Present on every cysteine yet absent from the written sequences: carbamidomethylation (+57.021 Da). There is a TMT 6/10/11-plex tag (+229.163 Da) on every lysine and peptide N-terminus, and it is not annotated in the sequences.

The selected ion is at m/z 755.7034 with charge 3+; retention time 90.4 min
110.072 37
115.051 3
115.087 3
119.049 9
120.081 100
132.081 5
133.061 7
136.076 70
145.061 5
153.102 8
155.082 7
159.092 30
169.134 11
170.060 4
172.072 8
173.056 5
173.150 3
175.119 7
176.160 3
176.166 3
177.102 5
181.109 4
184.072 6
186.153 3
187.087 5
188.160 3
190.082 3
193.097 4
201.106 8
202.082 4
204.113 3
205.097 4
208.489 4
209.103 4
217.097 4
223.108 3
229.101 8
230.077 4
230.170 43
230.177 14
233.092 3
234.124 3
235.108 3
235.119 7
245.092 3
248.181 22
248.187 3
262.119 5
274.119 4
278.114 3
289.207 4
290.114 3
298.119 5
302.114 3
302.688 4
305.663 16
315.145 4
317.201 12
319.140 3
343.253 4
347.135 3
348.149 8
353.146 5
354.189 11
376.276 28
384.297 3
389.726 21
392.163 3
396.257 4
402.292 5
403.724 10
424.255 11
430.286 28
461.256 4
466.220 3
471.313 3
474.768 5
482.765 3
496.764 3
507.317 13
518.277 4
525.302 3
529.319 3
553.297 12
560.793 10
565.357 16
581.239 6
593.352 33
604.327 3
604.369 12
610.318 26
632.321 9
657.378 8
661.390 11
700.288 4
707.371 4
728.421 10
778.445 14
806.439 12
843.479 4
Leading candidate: GHEGPVWQVAWAHPMYGN 99%
Modifications: only the fixed ones | Molecular formula: C102[13C]4H146N27[15N]O26S | Monoisotopic mass: 2264.0788 Da | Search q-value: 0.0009 | Protein: Protein SEC13 homolog (SEC13, P55735) | Cleavage: one end was not made by the enzyme | Stretches of unproven order: G1-H2, V9-H13, P14-M15
Assigned peaks:
136.076: immonium Y
230.170: cleaved tag
110.072: immonium H
159.092: immonium W
610.318: b4+
305.663: b4++
778.445: a6+
553.297: b3+
806.439: b6+
354.189: b5++
424.255: b2+
560.793: b8++
403.724: b6++
172.072: y2-H2O+
133.061: y1+
581.239: y5+
353.146: y3+
173.056: y2-NH3+
707.371: b5+
396.257: a2+
392.163: int. PMY
115.051: y1-H2O+
496.764: b7++
190.082: y2+
525.302: a3+
466.220: int. AWAH

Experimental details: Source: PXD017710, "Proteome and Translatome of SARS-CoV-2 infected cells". Sample origin: Homo sapiens. Conditions of this sample: run type: fraction series; material: cells; fraction: 6. Peptides were produced with trypsin as the protease. Fragmentation was carried out by HCD, with Q Exactive HF as the instrument.